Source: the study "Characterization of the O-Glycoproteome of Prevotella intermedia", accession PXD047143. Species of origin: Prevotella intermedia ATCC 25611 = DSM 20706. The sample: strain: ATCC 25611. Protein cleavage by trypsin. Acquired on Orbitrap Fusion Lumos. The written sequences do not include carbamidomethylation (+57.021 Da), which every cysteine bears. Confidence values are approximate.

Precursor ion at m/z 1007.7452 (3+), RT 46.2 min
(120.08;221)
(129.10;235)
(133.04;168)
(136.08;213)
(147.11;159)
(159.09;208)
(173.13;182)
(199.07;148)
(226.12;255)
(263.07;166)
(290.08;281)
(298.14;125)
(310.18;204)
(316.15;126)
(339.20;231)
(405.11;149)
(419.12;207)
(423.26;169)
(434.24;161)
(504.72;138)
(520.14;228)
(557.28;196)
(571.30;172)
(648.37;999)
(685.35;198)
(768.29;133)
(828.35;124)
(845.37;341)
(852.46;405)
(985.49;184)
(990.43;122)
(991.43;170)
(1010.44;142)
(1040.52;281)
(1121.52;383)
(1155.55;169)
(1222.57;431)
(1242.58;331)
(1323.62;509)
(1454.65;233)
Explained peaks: 120.08 = immonium F | 129.10 = y1-H2O+ | 133.04 = immonium C(cam) | 136.08 = immonium Y | 147.11 = y1+ | 159.09 = immonium W | 173.13 = a2+ | 290.08 = internal-CE | 298.14 = b3-H2O+ | 316.15 = b3+ | 419.12 = internal-CEE | 434.24 = y3+ | 504.72 = y7++ | 571.30 = y4+ | 685.35 = y5+ | 768.29 = b7+ | 828.35 = y6-NH3+ | 845.37 = y6+ | 990.43 = y7-H2O+ | 1121.52 = y8+ | 1222.57 = y9+ | 1323.62 = y10+ | 1454.65 = y11+
Interpretation: VTDMSSM[+15.9949]FSFCEEMTTIYCNHTWK, 65%; or VTDM[+15.9949]SSMFSFCEEMTTIYCNHTWK, 30%